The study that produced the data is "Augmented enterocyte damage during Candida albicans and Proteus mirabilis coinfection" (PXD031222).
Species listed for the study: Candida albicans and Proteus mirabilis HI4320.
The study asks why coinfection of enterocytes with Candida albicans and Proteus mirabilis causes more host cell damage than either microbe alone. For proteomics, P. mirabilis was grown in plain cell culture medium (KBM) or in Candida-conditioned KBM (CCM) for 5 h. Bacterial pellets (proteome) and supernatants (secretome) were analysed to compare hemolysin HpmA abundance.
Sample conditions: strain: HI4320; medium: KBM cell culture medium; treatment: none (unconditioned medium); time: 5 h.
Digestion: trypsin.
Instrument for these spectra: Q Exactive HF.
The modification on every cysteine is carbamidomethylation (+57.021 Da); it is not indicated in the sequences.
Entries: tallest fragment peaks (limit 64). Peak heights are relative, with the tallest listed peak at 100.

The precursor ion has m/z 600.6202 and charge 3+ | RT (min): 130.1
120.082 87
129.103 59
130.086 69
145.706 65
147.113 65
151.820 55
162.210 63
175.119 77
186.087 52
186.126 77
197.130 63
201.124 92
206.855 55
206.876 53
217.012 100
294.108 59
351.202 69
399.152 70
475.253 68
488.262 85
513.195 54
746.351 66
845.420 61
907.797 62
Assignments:
mz,ion
147.113,y1 +K
351.202,y3 +FG
488.262,y4 +H
746.351,y6 +EE
845.420,y7 +V
513.195,b5
129.103,y1-H2O
130.086,y1-NH3
186.126,y2-H2O
399.152,internal PGED
120.082,imm. F
Ranking:
  NPGEDITEVVEEHFGK, 90%
Modifications: none
Elemental formula: C78H118N20O29
Calculated mass: 1798.8374 Da
Error: +0.8 ppm
Cleavages seen: 6 of 15
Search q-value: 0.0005
Taxon: Proteus mirabilis